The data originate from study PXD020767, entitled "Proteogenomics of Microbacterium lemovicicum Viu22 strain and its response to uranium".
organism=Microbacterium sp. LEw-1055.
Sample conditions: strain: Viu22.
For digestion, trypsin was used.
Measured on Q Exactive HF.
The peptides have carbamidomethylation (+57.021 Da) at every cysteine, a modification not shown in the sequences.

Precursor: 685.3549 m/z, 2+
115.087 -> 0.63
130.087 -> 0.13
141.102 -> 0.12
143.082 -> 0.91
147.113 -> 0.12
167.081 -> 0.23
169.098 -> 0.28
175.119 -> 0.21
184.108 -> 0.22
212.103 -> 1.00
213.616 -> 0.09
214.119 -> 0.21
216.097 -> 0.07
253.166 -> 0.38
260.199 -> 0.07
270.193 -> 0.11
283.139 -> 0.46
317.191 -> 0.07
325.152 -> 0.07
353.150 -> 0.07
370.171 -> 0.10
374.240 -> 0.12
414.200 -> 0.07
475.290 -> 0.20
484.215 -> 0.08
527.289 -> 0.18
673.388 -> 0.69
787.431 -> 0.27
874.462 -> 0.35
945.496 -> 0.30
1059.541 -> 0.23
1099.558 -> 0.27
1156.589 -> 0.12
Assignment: AAAPNASNPTTNIK
Assignment confidence: 99%
PTMs: none | Molecular formula: C57H96N18O21 | Monoisotopic mass: 1368.6997 Da | Share of listed intensity explained: 80% | Bonds covered: 11 of 13 | Measured neutral mass: 1368.695 Da | Residues whose order the peaks leave open: P9-T10
Annotation:
115.087 -> 0.63 (a2)
130.087 -> 0.13 (y1-NH3)
141.102 -> 0.12 (internal-AP-CO)
143.082 -> 0.91 (b2)
147.113 -> 0.12 (y1)
167.081 -> 0.23 (n/a)
169.098 -> 0.28 (internal-AP)
175.119 -> 0.21 (n/a)
184.108 -> 0.22 (internal-PN-CO)
212.103 -> 1.00 (internal-PN)
213.616 -> 0.09 (n/a)
214.119 -> 0.21 (b3)
216.097 -> 0.07 (internal-TN)
253.166 -> 0.38 (n/a)
260.199 -> 0.07 (y2)
270.193 -> 0.11 (n/a)
283.139 -> 0.46 (internal-APN)
317.191 -> 0.07 (n/a)
325.152 -> 0.07 (n/a)
353.150 -> 0.07 (n/a)
370.171 -> 0.10 (internal-PNAS)
374.240 -> 0.12 (y3)
414.200 -> 0.07 (internal-NPTT)
475.290 -> 0.20 (y4)
484.215 -> 0.08 (internal-PNASN)
527.289 -> 0.18 (n/a)
673.388 -> 0.69 (y6)
787.431 -> 0.27 (y7)
874.462 -> 0.35 (y8)
945.496 -> 0.30 (y9)
1059.541 -> 0.23 (y10)
1099.558 -> 0.27 (n/a)
1156.589 -> 0.12 (y11)